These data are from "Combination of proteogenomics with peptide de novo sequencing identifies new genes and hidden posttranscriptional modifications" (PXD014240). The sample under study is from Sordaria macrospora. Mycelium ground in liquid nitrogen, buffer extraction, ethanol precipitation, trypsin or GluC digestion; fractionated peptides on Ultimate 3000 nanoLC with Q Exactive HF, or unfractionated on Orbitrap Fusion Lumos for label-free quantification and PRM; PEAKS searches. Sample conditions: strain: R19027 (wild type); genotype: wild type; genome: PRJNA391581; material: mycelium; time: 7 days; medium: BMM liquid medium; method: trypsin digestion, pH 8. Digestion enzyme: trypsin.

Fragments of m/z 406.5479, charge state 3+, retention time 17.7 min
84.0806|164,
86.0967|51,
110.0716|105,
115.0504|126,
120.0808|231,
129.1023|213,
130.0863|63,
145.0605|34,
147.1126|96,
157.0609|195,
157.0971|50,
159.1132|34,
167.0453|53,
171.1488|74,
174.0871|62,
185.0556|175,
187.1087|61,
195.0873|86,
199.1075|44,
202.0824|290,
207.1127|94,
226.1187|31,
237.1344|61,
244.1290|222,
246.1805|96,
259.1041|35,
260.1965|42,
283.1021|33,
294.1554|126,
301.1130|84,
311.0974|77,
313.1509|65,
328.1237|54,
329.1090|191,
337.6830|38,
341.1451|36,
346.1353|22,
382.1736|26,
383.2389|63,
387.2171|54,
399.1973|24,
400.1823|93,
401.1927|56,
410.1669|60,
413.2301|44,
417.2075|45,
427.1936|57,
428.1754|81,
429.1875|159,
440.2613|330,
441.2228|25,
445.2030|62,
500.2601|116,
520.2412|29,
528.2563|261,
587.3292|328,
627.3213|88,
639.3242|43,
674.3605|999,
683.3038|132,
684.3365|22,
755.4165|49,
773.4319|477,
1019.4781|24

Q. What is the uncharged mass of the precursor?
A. (m/z − 1.00728) × 3 = 1216.622 Da.

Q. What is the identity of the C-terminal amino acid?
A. Lysine (K)

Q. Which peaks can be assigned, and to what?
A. y1 147.1126, y2 246.1805, y3 383.2389, y4 440.2613, y5 587.3292, y6 674.3605, y6 2+ 337.6830, y7 773.4319, y7 2+ 387.2171, b2 202.0824, b4 346.1353, b5 445.2030, y1-H2O 129.1023, y1-NH3 130.0863, y7-H2O 755.4165, y10-NH3 2+ 500.2601, b2-NH3 185.0556, b4-H2O 328.1237, b4-NH3 329.1090, b5-H2O 427.1936, b5-NH3 428.1754, a2 174.0871, a5 417.2075, internal-SG 145.0605, internal-GV 157.0971, internal-VS-CO 159.1132, internal-VS 187.1087, internal-GH 195.0873, internal-SGV-H2O 226.1187, internal-HV 237.1344, internal-SGV 244.1290, internal-NSG 259.1041, internal-GHV 294.1554, internal-SFGH 429.1875, internal-FGHV 441.2228, immonium K-NH3 84.0806, immonium H 110.0716, immonium F 120.0808

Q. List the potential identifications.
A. SNSGVVSFGHVK
Match confidence: very strong, 99%

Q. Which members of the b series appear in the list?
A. b2, b4 and b5.

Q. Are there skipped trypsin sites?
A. None present.

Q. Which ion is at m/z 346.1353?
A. The peak at m/z 346.1353 belongs to b4, i.e. the first 4 residues (SNSG), charge 1+.

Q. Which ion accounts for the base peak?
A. At m/z 674.3605: y6, corresponding to the last 6 residues (SFGHVK), charge 1+.